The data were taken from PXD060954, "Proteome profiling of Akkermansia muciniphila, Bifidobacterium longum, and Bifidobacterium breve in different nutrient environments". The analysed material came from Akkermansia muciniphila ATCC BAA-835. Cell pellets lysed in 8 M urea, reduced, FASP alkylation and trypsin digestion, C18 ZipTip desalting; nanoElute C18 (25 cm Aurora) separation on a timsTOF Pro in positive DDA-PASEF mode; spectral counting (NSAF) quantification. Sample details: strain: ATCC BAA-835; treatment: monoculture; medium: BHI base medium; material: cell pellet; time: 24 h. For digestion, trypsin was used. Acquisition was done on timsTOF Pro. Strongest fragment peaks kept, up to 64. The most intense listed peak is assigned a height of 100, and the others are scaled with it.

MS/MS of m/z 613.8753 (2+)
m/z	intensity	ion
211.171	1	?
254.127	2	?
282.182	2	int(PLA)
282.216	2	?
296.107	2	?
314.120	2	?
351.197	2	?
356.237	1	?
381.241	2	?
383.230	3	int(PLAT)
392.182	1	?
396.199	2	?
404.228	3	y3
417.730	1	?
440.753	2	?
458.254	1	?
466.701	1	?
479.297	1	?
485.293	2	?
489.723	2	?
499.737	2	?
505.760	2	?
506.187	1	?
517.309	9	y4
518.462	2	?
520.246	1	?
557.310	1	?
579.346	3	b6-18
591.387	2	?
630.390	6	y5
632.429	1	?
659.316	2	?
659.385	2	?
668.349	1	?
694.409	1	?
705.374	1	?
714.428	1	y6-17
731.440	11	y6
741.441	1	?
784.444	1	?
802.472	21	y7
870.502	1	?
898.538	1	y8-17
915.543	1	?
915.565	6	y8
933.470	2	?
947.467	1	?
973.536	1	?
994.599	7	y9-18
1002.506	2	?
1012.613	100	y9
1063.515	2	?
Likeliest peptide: TIPLATLLTQR [0.99]
Modified residues: none
Elemental formula: C55H99N15O16
Mass error: -2.7 ppm
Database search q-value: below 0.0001
Source protein: Methionine synthase (Amuc_1961, B2UNQ8)
Location: 1078-1088
Species: Akkermansia muciniphila
Observed mass: 1225.736 Da
Order not fixed by the main ion series: T1-I2, T9-R11